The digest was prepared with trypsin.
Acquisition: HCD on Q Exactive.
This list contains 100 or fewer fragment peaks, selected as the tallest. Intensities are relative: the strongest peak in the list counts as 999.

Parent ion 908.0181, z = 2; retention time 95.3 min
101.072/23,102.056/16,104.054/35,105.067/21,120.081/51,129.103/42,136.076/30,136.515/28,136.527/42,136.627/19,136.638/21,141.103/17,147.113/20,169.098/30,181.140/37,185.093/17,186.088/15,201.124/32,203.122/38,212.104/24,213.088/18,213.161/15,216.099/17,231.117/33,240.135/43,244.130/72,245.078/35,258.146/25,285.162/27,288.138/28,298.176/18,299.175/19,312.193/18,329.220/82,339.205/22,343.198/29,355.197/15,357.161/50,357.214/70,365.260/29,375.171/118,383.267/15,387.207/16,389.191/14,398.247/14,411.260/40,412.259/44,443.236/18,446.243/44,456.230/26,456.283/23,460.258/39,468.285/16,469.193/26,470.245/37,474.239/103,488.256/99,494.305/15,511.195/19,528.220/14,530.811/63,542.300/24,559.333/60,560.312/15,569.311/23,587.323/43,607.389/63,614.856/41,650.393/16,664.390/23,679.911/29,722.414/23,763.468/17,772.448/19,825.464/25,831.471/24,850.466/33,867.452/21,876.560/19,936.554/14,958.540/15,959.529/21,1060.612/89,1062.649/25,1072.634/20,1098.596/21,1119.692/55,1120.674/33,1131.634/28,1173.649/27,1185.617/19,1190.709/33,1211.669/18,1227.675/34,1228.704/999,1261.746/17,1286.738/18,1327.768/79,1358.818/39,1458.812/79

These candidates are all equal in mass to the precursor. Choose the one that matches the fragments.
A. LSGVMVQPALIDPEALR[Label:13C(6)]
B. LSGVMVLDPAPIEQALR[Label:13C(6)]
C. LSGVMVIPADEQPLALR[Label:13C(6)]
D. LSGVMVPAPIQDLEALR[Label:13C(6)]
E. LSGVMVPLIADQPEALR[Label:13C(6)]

Pick D, LSGVMVPAPIQDLEALR[Label:13C(6)]. In terms of matched b and y ions, the counts are 13 for A, 12 for B, 12 for C, 17 for D and 14 for E.

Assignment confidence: 99%
Marked peaks: 101.072 is Imm-Q | 102.056 is Imm-E | 104.054 is Imm-M | 141.103 is internal PA-CO | 169.098 is internal PA | 181.140 is y1 | 201.124 is b2 | 203.122 is internal VM-CO | 231.117 is internal VM | 240.135 is b3-H2O | 244.130 is internal SGV | 258.146 is b3 | 288.138 is internal GVM | 329.220 is a4 | 339.205 is b4-H2O | 357.214 is b4 | 365.260 is y3 | 375.171 is internal SGVM | 387.207 is internal GVMV | 460.258 is a5 | 470.245 is b5-H2O | 488.256 is b5 | 494.305 is y4 | 530.811 is y9++ | 559.333 is a6 | 569.311 is b6-H2O | 587.323 is b6 | 607.389 is y5 | 614.856 is y11++ | 664.390 is y12++ | 722.414 is y6 | 1060.612 is y9 | 1211.669 is y11-NH3 | 1228.704 is y11 | 1327.768 is y12 | 1458.812 is y13